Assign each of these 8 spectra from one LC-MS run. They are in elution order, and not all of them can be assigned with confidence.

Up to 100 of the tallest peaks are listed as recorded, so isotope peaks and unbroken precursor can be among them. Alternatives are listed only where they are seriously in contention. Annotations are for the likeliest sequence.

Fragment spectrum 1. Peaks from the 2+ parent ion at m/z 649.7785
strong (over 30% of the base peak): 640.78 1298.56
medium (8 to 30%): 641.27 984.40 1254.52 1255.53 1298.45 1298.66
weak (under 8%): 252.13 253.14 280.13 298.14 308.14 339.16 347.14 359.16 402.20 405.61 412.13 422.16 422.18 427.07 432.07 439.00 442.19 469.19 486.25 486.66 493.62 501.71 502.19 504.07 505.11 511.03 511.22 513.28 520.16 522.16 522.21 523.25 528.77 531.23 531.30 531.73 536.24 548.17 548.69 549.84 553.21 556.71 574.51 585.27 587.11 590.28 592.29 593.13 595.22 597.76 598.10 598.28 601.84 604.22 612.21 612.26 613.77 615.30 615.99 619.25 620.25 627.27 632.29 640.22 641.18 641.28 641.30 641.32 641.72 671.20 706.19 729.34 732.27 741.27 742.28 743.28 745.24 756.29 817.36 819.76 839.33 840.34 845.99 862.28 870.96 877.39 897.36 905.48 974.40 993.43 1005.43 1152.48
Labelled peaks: y3 at 422.18, y4 at 553.21, y6 at 741.27, y7 at 840.34, y8 at 897.36, y9 at 984.40, y10++ at 585.27, b3 at 402.20, b6 at 615.30, b8 at 877.39, y10-NH3 at 1152.48, b2-NH3 at 298.14, b4-NH3 at 442.19, b6-NH3 at 598.28, b9-H2O at 974.40, p-H2O++ at 640.78, p-NH3++ at 641.27, p at 1298.56
Best match: EK[Carbamidomethyl]SGVGMMDC[Carbamidomethyl]K
Reliability: 0.70
Other possibilities: [Carbamidomethyl]-EKSGVGMMDC[Carbamidomethyl]K, probability 0.05
Too few site-determining ions to place the modification firmly.

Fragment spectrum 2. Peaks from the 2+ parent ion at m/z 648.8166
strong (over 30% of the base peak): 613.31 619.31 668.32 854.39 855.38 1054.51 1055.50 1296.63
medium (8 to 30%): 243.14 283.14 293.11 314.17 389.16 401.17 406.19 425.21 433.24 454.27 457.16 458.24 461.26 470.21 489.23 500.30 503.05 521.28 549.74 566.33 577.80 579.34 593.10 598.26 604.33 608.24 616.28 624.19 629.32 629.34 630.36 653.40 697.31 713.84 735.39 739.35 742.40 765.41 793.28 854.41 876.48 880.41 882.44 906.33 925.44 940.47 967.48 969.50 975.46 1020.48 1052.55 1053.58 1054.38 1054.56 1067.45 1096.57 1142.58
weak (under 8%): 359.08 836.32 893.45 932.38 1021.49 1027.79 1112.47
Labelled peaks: y3 at 406.19, y5 at 668.32, y6 at 739.35, y7 at 854.39, y8 at 967.48, y9 at 1054.51, b2 at 243.14, b6 at 629.32, y3-NH3 at 389.16, p at 1296.63
Best match: IESLN[Deamidated]AYVAC[Carbamidomethyl]R
Reliability: 0.90
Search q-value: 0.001

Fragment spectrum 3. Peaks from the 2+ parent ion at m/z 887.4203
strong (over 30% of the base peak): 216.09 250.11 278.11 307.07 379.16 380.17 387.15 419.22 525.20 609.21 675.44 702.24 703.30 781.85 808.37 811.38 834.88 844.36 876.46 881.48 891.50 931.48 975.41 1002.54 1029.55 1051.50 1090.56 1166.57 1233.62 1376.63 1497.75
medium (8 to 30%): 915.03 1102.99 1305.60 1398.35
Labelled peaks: y4 at 419.22, y10 at 931.48, y11 at 1002.54, b2 at 278.11, b3 at 379.16, b4-NH3 at 525.20, a2 at 250.11
Best match: NYTYTEAELAAGANTGK
Reliability: 0.75

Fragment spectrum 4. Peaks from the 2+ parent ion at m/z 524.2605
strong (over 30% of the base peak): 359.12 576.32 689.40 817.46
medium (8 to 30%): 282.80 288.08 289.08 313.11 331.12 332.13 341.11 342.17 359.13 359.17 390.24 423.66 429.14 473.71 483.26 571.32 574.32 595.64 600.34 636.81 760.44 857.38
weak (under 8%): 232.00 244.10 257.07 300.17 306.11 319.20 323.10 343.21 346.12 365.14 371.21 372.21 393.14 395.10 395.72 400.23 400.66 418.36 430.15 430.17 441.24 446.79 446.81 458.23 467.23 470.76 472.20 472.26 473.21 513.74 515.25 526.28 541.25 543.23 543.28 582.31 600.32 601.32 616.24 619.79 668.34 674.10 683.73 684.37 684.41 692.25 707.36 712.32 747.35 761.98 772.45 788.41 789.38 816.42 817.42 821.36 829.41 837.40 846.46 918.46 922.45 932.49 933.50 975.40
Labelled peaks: y3 at 319.20, y4 at 390.24, y5 at 576.32, y6 at 689.40, y7 at 760.44, y8 at 817.46, y9 at 932.49, b3 at 288.08, b4 at 359.12, b5 at 472.20, y7-NH3++ at 372.21, y8-H2O++ at 400.23, y9-NH3++ at 458.23, b4-H2O at 341.11, a4 at 331.12, p-H2O++ at 515.25, int WAT at 359.17, int IWAT at 472.26, y9 isotope at 933.50
Best match: DN[Deamidated]GAIWATAK
Reliability: 0.98
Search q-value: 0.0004

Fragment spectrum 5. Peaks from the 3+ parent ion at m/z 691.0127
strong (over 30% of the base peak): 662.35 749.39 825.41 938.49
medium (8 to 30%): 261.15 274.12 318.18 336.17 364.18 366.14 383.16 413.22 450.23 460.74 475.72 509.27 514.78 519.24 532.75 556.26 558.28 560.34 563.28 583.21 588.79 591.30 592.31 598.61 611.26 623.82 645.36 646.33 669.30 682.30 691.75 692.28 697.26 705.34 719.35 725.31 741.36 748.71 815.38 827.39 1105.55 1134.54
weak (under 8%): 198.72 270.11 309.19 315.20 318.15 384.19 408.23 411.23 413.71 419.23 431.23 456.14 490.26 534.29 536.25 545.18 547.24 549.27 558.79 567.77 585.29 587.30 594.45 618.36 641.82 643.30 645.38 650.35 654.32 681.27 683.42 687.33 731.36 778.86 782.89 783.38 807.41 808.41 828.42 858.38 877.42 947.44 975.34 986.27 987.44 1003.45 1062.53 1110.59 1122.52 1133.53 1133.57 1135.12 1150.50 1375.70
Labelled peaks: y2 at 261.15, y3 at 318.18, y4 at 419.23, y5 at 490.26, y6 at 591.30, y8 at 825.41, y9 at 938.49, y11 at 1110.59, b5 at 563.28, b6 at 662.35, b7 at 749.39, b10 at 1062.53, b11 at 1133.53, b12++ at 623.82, b13++ at 705.34, b17++ at 877.42, y8-H2O at 807.41, y9-H2O++ at 460.74, b7-H2O at 731.36, b8-H2O at 828.42, b11-H2O++ at 558.28, b15-NH3++ at 782.89, a11 at 1105.55
Best match: KAEYAVSPDTAIYATATGNK
Reliability: 0.99
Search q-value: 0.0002

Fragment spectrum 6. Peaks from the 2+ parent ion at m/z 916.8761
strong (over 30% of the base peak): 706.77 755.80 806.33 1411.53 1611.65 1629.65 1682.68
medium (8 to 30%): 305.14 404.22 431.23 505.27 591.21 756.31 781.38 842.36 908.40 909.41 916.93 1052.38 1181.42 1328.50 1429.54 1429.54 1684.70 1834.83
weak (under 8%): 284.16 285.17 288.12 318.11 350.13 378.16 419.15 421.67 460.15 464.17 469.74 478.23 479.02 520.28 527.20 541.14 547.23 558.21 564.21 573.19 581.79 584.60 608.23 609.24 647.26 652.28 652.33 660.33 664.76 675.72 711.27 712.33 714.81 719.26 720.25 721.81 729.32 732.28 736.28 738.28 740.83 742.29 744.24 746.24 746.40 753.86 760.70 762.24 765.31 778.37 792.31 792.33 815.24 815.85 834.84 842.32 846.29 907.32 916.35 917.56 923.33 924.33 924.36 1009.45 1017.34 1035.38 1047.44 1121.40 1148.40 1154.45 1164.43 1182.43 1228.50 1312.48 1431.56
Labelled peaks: y3 at 305.14, y4 at 404.22, y5 at 505.27, y6 at 652.33, y7 at 781.38, b3 at 350.13, b4 at 464.17, b6 at 608.23, b9 at 923.33, b10 at 1052.38, b11 at 1181.42, b12 at 1328.50, b13 at 1429.54, b15 at 1629.65, y3-NH3 at 288.12, b6-NH3 at 591.21, b7-H2O at 719.26, b7-NH3 at 720.25, b13-H2O at 1411.53, b15-H2O at 1611.65, b16-H2O at 1682.68, int EFT at 378.16, b11 isotope at 1182.43
Best match: YADNGSEDAEEFTVTAN
Reliability: 0.99
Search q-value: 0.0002

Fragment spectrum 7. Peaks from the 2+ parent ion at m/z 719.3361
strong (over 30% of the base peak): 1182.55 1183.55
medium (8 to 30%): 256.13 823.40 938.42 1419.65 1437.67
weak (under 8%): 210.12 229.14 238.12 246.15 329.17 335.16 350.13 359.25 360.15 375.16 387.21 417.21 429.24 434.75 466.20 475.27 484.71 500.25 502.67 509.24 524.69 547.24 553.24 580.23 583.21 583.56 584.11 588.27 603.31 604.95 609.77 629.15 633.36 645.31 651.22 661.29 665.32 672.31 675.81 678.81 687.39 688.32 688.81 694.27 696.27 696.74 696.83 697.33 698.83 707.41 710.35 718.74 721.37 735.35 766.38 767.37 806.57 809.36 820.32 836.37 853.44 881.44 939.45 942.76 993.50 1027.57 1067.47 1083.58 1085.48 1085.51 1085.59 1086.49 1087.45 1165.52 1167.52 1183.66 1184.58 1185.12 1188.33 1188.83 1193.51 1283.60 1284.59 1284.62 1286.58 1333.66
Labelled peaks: y5 at 603.31, y6 at 766.38, y7 at 823.40, y8 at 938.42, y9 at 1085.48, y10 at 1182.55, y11 at 1283.60, b2 at 256.13, b4 at 500.25, b6 at 672.31, y9-H2O at 1067.47, y10-NH3 at 1165.52, b2-H2O at 238.12, p at 1437.67, int GYE at 350.13, y10 isotope at 1183.55
Best match: [Carbamidomethyl]-PTPFDGYEVEAR
Reliability: 0.90
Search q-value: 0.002

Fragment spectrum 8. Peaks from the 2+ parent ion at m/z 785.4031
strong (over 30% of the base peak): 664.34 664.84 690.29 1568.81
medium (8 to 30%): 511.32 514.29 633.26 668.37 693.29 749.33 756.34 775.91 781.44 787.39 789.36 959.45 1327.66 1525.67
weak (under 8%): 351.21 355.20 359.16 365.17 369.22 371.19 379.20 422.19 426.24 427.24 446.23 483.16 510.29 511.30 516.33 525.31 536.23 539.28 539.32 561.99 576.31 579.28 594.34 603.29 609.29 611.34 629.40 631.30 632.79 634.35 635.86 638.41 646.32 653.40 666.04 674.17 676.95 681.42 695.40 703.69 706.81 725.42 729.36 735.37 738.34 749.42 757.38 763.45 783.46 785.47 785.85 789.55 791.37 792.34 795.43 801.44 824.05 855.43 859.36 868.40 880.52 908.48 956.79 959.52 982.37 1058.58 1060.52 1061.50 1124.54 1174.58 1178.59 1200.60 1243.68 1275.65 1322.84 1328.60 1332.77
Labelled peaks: y6 at 633.26, y7 at 690.29, y8 at 789.36, y10 at 959.45, y11 at 1060.52, y14 at 1327.66, y14++ at 664.34, b5 at 510.29, b6 at 611.34, b7 at 668.37, b8 at 781.44, b9 at 880.52, b4-H2O at 379.20, int PGLT at 369.22, int PGLTG at 426.24, int PGLTGI at 539.32, y14++ isotope at 664.84
Best match: IEPGLTGIVGPN[Deamidated]GC[Carbamidomethyl]GK
Reliability: 0.70

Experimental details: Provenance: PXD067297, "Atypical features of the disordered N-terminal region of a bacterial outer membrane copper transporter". The analysed material came from Caulobacter vibrioides NA1000. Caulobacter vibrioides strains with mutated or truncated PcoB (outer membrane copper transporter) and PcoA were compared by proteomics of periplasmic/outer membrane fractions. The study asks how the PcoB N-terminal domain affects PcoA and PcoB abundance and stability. Conditions of this sample: strain: NA1000; medium: PYE. Protease for the digest: trypsin. Tandem mass spectra were obtained on timsTOF Pro.